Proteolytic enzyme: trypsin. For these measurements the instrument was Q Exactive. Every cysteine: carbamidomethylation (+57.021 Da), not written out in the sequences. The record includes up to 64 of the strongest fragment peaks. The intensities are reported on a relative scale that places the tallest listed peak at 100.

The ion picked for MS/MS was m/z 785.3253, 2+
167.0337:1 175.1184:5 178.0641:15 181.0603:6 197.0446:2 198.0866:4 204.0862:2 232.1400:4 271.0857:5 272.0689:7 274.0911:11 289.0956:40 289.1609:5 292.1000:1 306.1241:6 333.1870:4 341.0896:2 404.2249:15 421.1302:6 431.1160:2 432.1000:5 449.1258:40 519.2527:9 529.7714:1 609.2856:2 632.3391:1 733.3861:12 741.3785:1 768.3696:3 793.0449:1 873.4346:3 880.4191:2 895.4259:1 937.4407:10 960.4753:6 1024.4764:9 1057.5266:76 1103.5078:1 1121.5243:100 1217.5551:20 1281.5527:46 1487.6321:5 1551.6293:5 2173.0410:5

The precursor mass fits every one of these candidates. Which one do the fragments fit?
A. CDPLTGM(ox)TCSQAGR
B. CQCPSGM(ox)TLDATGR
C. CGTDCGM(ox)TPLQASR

Final answer: B, CQCPSGM(ox)TLDATGR.

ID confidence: confident
Annotation:
m/z 175.1184: y1 +R
m/z 232.1400: y2 +G
m/z 333.1870: y3 +T
m/z 404.2249: y4 +A
m/z 519.2527: y5 +D
m/z 632.3391: y6 +L
m/z 733.3861: y7 +T
m/z 880.4191: y8 +M(ox)
m/z 937.4407: y9 +G
m/z 1024.4764: y10 +S
m/z 1121.5243: y11 +P
m/z 1281.5527: y12 +C
m/z 289.0956: b2 +CQ
m/z 449.1258: b3 +C
m/z 960.4753: y10-CH4SO
m/z 1057.5266: y11-CH4SO
m/z 1103.5078: y11-H2O
m/z 1217.5551: y12-CH4SO
m/z 271.0857: b2-H2O
m/z 272.0689: b2-NH3
m/z 431.1160: b3-H2O
m/z 432.1000: b3-NH3
m/z 421.1302: a3